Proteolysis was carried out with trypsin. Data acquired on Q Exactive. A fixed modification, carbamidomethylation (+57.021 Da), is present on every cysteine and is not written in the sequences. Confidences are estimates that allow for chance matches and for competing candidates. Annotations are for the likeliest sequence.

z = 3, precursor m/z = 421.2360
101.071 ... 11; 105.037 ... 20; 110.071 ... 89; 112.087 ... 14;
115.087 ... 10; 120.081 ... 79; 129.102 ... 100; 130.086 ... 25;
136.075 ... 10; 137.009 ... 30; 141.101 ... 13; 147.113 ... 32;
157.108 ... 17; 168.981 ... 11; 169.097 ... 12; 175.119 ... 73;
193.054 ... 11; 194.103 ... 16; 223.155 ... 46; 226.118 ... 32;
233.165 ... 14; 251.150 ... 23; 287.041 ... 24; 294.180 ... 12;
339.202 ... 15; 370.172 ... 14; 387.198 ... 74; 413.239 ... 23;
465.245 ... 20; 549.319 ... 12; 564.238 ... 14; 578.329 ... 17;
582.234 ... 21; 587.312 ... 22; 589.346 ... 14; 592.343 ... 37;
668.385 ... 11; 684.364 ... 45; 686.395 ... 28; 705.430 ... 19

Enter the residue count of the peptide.
It contains 12 residues.

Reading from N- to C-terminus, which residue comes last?
Arginine, R.

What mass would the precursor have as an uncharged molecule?
With 1.00728 as the proton mass, (m/z − 1.00728) × 3 = 1260.686 Da.

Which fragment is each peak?
| m/z | ion |
|---|---|
| 175.119 | y1 +R |
| 387.198 | y3 +PD |
| 194.103 | y3++ |
| 587.312 | y5 +SI |
| 684.364 | y6 +P |
| 169.097 | b2 +AP |
| 465.245 | b5 +APQ |
| 578.329 | b6 +L |
| 157.108 | y1-H2O |
| 370.172 | y3-NH3 |
| 141.101 | a2 |
| 339.202 | int. PQL |
| 101.071 | imm(Q) |
| 112.087 | imm(R-NH3) |

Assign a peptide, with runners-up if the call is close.
APAPQLPSIPDR
Chance of being right: 99%
Alternatives: -

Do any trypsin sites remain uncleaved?
There are none.

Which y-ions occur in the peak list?
y1, y3, y5 and y6.

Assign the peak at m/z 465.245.
Peak m/z 465.245 -> b5: the first 5 residues (APAPQ), charge 1+.